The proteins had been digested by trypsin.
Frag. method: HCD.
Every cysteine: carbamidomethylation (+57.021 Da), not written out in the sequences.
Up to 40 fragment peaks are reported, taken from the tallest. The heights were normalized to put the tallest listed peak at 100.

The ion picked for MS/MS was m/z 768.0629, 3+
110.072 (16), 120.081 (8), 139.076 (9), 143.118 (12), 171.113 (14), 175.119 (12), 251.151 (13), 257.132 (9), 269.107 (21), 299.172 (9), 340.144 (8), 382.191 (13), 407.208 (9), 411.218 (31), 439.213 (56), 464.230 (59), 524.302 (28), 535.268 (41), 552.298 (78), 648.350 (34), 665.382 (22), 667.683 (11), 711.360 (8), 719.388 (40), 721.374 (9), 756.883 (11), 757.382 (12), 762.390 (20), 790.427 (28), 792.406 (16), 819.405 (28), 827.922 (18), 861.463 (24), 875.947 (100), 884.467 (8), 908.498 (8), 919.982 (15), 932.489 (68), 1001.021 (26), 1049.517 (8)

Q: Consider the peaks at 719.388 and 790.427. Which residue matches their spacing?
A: Between the peaks lies a gap of 71.039, matching alanine (A), for which the residue mass is 71.037.

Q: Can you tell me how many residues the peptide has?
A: Number of residues: 22.

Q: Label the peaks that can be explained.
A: {"110.072": "imm(H)", "120.081": "imm(F)", "143.118": "a2", "171.113": "b2", "175.119": "y1", "251.151": "internal-HI", "269.107": "internal-MH", "340.144": "internal-AMH", "382.191": "internal-MHI", "407.208": "y3", "411.218": "a4", "439.213": "b4", "464.230": "y4", "524.302": "a5", "535.268": "y5", "552.298": "b5", "648.350": "y6", "665.382": "b6", "667.683": "y19+++", "711.360": "y20+++", "719.388": "y7", "756.883": "b14++", "757.382": "b14++ 13C", "762.390": "y15++", "790.427": "y8", "792.406": "b15++", "819.405": "y16++", "827.922": "b16++", "861.463": "y9", "875.947": "y17++", "884.467": "b17++", "919.982": "b18++", "932.489": "y18++", "1001.021": "y19++", "1049.517": "y11"}

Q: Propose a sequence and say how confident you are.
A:
* VAMHILNNGRFGMAAALAGTMR | confident, 99%